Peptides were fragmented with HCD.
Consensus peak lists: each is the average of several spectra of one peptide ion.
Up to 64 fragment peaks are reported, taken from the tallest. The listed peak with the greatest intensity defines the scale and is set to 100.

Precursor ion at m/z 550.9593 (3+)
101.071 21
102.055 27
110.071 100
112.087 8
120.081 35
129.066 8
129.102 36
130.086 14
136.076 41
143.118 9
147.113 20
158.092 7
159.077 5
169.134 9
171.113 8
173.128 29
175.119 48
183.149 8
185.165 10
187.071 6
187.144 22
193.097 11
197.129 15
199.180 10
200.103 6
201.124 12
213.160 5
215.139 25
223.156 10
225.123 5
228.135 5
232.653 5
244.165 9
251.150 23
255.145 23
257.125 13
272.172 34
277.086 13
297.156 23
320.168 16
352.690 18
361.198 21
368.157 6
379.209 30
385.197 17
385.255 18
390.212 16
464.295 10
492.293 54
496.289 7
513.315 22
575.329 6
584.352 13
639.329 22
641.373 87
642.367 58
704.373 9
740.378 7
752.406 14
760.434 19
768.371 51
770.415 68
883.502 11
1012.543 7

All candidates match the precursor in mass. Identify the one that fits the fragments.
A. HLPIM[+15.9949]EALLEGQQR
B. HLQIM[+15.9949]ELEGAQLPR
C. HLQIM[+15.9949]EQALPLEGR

HLQIM[+15.9949]ELEGAQLPR, candidate B.

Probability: 99%
Fragment annotation:
y1 175.119
y2 272.172
y3 385.255
y4 513.315
y5 584.352
y6 641.373
y7 770.415
y8 883.502
y9 1012.543
b2 251.150
b3 379.209
b4 492.293
b5 639.329
b5++ 320.168
b6 768.371
y1-NH3 158.092
y2-NH3 255.145
y4-NH3 496.289
y7-H2O 752.406
b3-H2O 361.198
b5-CH4SO 575.329
b6-CH4SO 704.373
a2 223.156
a4 464.295
a6 740.378
int. GA 129.066
int. EG-CO 159.077
int. EG 187.071
int. AQ 200.103
int. GAQ 257.125
int. M[+15.9949]E 277.086
immonium Q 101.071
immonium E 102.055
immonium H 110.071
immonium R-NH3 112.087
y6 iso1 642.367